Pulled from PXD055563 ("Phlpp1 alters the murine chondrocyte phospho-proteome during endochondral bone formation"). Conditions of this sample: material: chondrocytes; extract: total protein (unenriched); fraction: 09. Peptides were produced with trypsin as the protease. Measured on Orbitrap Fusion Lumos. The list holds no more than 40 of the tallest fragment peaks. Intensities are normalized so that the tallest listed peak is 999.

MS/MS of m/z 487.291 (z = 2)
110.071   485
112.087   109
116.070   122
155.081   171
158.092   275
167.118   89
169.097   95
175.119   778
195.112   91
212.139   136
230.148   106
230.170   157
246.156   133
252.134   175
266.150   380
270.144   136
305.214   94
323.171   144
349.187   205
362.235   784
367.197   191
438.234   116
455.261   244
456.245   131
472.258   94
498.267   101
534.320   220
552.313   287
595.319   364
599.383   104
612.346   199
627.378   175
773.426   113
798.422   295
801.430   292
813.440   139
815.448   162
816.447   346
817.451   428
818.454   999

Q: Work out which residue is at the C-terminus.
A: Arginine, symbol R.

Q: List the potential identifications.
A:
#1 [+304.2071]-GPPATAR, 98%

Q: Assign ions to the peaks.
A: 112.087 -> imm(R-NH3) | 158.092 -> y(1)-NH3 | 175.119 -> y(1) | 246.156 -> y(2) | 252.134 -> PAT-H2O internal | 266.150 -> PPA internal | 270.144 -> PAT internal | 305.214 -> intact tag | 362.235 -> b(1) | 367.197 -> PPAT internal | 438.234 -> PPATA internal | 498.267 -> y(5)-NH3 | 595.319 -> y(6)-NH3 | 599.383 -> a(4) | 612.346 -> y(6) | 627.378 -> b(4)

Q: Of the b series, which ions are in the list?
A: b1 and b4.

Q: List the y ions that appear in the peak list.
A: y1, y2 and y6.